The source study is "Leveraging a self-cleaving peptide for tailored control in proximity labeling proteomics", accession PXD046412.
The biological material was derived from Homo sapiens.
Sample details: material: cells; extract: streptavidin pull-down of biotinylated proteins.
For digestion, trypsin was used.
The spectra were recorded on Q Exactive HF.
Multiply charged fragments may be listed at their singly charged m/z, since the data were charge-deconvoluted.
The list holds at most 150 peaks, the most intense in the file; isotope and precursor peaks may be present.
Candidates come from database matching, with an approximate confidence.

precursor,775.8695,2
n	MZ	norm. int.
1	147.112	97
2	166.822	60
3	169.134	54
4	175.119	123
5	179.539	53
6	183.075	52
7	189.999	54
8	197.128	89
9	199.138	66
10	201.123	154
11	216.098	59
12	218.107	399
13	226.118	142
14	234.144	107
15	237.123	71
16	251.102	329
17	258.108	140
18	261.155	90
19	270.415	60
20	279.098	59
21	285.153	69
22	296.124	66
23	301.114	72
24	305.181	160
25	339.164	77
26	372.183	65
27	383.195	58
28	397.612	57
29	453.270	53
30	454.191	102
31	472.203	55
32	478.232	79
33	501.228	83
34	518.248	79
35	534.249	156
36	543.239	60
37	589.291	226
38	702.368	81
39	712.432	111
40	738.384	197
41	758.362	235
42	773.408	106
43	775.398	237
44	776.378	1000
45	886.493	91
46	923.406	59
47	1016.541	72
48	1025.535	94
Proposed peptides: {"DYQEEIAIAQENK": "very high"}
PTMs: none | Elemental formula: C66H103N17O26 | Theoretical neutral mass: 1549.7260 Da | Error: -1.0 ppm | Explained intensity: 22% | Bond coverage: 8 of 12 | Protein: Nesprin-1 (SYNE1, Q8NF91) | Protein positions: 7821-7833 | Protein's organism: Homo sapiens | Observed mass: 1549.724 Da | Residues the ladder does not order: D1-Y2, Q3-E5, Q10-E11
Ions assigned: 251.102 -> a2, 589.291 -> y5, 773.408 -> y7, 147.112 -> y1, 886.493 -> y8, 261.155 -> y2, 501.228 -> y4-NH3, 702.368 -> y6, 518.248 -> y4, 372.183 -> y3-H2O, 279.098 -> b2